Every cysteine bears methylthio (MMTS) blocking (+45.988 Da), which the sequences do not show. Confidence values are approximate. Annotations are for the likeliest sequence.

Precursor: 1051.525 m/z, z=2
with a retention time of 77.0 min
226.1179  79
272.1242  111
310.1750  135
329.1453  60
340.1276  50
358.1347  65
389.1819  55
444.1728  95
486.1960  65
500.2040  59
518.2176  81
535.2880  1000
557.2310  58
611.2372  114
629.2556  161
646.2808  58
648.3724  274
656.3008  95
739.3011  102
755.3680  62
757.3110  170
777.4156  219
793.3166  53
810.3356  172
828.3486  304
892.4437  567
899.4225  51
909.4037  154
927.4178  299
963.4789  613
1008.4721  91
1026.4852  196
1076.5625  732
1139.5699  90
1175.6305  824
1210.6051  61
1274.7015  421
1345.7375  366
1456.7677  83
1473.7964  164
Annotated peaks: 310.1750 = y2, 535.2880 = y4, 648.3724 = y5, 777.4156 = y6, 892.4437 = y7, 963.4789 = y8, 1076.5625 = y9, 1175.6305 = y10, 1274.7015 = y11, 1345.7375 = y12, 1473.7964 = y13, 272.1242 = b3, 329.1453 = b4, 444.1728 = b5, 629.2556 = b7, 757.3110 = b8, 828.3486 = b9, 927.4178 = b10, 1026.4852 = b11, 1139.5699 = b12, 1210.6051 = b13, 1456.7677 = y13-NH3, 611.2372 = b7-H2O, 739.3011 = b8-H2O, 810.3356 = b9-H2O, 909.4037 = b10-H2O, 1008.4721 = b11-H2O, 899.4225 = a10, 226.1179 = internal PQ, 358.1347 = internal GDGQ, 389.1819 = internal PQY
Best candidate: DGVGDGQQAVVLAN(+0.98)ELPQYK (confidence 0.99)
Mods: deamidation on N14
Molecular formula: C91H144N24O33
Calculated monoisotopic mass: 2101.0328 Da
Cleavages seen: 14 of 19
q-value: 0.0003
Residues the ladder does not order: D1-V3, G6-Q7, P17-Q18, Y19-K20

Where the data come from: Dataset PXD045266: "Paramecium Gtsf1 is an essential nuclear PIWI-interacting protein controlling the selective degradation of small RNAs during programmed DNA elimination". Sample: Paramecium triaurelia. Recorded for this sample: strain: 51; material: whole cells; time: about 1.5 h before onset of autogamy; extract: anti-FLAG immunoprecipitation. Enzyme used for proteolysis: trypsin. Acquired on LTQ Orbitrap Elite.